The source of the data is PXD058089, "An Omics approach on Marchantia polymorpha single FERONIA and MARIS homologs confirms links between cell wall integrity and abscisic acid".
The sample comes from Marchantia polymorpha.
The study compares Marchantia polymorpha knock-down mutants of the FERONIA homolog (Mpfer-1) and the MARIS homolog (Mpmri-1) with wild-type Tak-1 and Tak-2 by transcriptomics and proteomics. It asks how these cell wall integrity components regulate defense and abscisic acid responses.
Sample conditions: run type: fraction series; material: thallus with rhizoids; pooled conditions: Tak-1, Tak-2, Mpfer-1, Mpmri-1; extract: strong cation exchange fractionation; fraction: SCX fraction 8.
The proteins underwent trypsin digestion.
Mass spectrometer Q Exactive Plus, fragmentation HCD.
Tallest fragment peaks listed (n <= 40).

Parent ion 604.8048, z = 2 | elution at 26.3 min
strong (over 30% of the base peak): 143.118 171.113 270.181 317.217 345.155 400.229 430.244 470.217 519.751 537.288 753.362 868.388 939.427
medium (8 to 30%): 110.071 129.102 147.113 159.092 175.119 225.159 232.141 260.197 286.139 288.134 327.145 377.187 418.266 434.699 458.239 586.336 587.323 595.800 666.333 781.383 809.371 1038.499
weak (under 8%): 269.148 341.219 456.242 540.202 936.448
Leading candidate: GLVADSEHPAGR (prob. 0.99)
Modified residues: none
Formula: C50H81N17O18
Calculated monoisotopic mass: 1207.5945 Da
Share of listed intensity explained: 68%
Cleavages seen: 9 of 11
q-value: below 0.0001
Observed mass: 1207.595 Da
Peak assignments: 110.071 imm. H, 143.118 a2, 171.113 b2, 175.119 y1, 232.141 y2, 270.181 b3, 286.139 int. VAD, 341.219 b4, 377.187 y7++, 400.229 y4, 434.699 y8++, 456.242 b5, 470.217 y9++, 519.751 y10++, 537.288 y5, 595.800 prec-H2O++, 666.333 y6, 753.362 y7, 781.383 a8, 809.371 b8, 868.388 y8, 939.427 y9, 1038.499 y10